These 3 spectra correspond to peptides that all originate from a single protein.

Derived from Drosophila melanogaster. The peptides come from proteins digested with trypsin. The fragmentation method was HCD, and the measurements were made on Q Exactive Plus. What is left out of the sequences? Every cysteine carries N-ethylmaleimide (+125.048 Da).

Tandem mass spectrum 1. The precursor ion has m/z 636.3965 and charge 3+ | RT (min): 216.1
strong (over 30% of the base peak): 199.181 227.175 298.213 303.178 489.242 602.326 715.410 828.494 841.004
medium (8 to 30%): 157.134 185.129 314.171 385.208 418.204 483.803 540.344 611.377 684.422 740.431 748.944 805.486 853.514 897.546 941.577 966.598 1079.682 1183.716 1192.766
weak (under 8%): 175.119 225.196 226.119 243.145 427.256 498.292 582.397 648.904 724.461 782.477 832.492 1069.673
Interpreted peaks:
  175.119 y1 +R
  303.178 y2 +Q
  418.204 y3 +D
  489.242 y4 +A
  602.326 y5 +L
  715.410 y6 +L
  828.494 y7 +L
  941.577 y8 +L
  1069.673 y9 +K
  1183.716 y10 +N
  648.904 y11++ +L
  684.422 y12++ +A
  748.944 y13++ +E
  805.486 y14++ +L
  841.004 y15++ +A
  897.546 y16++ +L
  227.175 b2 +LL
  298.213 b3 +A
  540.344 b5 +LE
  611.377 b6 +A
  724.461 b7 +L
  966.598 b9 +NK
  483.803 b9++
  1079.682 b10 +L
  1192.766 b11 +L
  740.431 y13-NH3++
  832.492 y15-NH3++
  199.181 a2
  157.134 LA-CO internal
  185.129 LA internal
  243.145 NK internal
  314.171 ALE internal
  385.208 ALEA internal
  427.256 LALE internal
Suggested sequence: LLALEALNKLLLLADQR
Estimated confidence: secure

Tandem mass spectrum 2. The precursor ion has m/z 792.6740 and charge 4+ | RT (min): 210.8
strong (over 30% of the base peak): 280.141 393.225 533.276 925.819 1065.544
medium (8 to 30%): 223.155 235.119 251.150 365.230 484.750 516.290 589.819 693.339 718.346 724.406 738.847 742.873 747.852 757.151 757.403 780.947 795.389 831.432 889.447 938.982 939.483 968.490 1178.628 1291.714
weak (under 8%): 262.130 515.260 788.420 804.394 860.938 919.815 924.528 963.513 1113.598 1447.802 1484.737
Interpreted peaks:
  516.290 y4
  718.346 y6 +SD
  831.432 y7 +L
  968.490 y8 +H
  484.750 y8++
  1065.544 y9 +P
  533.276 y9++
  1178.628 y10 +L
  589.819 y10++
  1291.714 y11 +I
  1447.802 y13 +GV
  724.406 y13++
  780.947 y14++ +L
  924.528 y17++ +SSI
  1113.598 y20++ +SYQ
  788.420 y21+++ +H
  925.819 y25+++
  963.513 y26+++ +I
  757.151 y27++++ +H
  280.141 b3 +AAH
  393.225 b4 +I
  515.260 b10++
  747.852 b14++
  804.394 b15++ +I
  860.938 b16++ +L
  889.447 b17++ +G
  938.982 b18++ +V
  262.130 b3-H2O
  738.847 b14-H2O++
  795.389 b15-H2O++
  365.230 a4
  223.155 HI-CO internal
  235.119 PH internal
  251.150 HI internal
  757.403 y27++++ isotope
  939.483 b18++ isotope
Suggested sequence: AAHIPDISHSYQSSILGVILPHLSDVNQR
Estimated confidence: secure

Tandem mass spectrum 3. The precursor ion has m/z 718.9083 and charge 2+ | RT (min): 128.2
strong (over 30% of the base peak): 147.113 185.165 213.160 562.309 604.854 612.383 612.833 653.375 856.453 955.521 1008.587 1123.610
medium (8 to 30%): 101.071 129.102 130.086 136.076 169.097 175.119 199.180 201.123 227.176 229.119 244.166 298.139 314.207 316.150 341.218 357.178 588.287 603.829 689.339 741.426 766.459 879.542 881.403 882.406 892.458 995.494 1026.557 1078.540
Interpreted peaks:
  147.113 y1 +K
  653.375 y6
  766.459 y7 +L
  879.542 y8 +L
  1008.587 y9 +E
  604.854 y11++ +SI
  229.119 b2 +LD
  316.150 b3 +S
  129.102 y1-H2O
  130.086 y1-NH3
  298.139 b3-H2O
  201.123 a2
  101.071 imm Q
Suggested sequence: LDSIELLHQAAVK
Estimated confidence: secure
Apparently also in the isolation window: VLTPAVDEPQLVR, 2+, precursor 718.91. Ions: y1 175.119, b2 213.160, b3 314.207, y5 612.383, y6 741.426, y7 856.453, y8 955.521, y9 1026.557, y10 1123.610

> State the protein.
MMS19 nucleotide excision repair protein (Mms19, Q95U54).

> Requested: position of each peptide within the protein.
LDSIELLHQAAVK (267-279), AAHIPDISHSYQSSILGVILPHLSDVNQR (324-352), LLALEALNKLLLLADQR (564-580).

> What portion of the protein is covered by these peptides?
Of the 959 residues in the protein, the peptides cover 59, or 6%.